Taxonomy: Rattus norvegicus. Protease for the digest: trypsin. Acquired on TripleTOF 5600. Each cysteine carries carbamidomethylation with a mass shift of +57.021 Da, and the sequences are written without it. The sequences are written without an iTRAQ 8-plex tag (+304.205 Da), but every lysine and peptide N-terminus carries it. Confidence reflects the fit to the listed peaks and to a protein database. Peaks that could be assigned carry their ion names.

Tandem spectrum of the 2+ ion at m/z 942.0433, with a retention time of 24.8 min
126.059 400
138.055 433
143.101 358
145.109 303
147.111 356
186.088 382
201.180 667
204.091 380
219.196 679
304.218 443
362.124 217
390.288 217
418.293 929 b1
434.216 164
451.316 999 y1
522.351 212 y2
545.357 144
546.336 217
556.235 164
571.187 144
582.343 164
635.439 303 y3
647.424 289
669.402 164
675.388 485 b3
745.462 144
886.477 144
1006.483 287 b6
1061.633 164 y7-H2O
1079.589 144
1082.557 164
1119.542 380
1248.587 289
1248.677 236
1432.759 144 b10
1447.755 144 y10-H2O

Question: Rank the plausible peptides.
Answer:
- LQEESDLELAK | 0.99